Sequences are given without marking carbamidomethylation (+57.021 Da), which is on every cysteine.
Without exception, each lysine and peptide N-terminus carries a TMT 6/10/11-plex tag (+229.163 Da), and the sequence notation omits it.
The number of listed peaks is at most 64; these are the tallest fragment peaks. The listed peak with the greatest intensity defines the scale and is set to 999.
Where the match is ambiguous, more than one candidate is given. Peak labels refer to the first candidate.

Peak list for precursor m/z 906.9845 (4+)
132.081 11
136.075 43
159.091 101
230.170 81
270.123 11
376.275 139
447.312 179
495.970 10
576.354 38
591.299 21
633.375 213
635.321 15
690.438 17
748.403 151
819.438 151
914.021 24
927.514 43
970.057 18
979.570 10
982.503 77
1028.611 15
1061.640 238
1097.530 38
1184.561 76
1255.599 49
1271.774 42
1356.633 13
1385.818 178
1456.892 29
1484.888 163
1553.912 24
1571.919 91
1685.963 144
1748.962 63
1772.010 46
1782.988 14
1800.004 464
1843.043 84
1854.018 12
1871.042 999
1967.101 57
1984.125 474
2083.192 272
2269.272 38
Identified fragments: y1 +K 376.275, y2 +A 447.312, y3 +E 576.354, y4 +G 633.375, y5 +D 748.403, y6 +A 819.438, y7 +Y 982.503, y8 +D 1097.530, y9 +S 1184.561, y10 +A 1255.599, y11 +T 1356.633, b3 +TME 591.299, b5 +LK 1061.640, b7 +PL 1271.774, b8 +N 1385.818, b9 +V 1484.888, b10 +S 1571.919, b11 +N 1685.963, b12 +N 1800.004, b13 +A 1871.042, b14 +L 1984.125, b15 +V 2083.192, b16 +W 2269.272, b10-H2O 1553.912, b12-NH3 1782.988, b13-NH3 1854.018, b13-NH3++ 927.514, b14-NH3 1967.101, a9 1456.892, a12 1772.010, a13 1843.043, imm(Y) 136.075, imm(W) 159.091, cleaved tag 230.170
ID: TMELKPLNVSNNALVWTASDYADGEAK
Match confidence: 99%
Calculated monoisotopic mass: 3623.9114 Da
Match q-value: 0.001
From protein: E3 SUMO-protein ligase RanBP2 (RANBP2, P49792)
Species: Homo sapiens
Observed mass: 3623.909 Da

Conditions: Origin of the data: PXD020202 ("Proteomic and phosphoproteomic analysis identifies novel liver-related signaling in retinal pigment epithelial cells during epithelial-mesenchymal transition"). Taxonomy: Homo sapiens. Recorded for this sample: strain: hiPSC-derived retinal pigment epithelium (from IMR-90 fibroblast iPSCs); material: cells. enzyme=trypsin. The spectra were recorded on Q Exactive. Peaks come from MaxQuant's processed lists, in which most multiply charged fragments are given as 1+.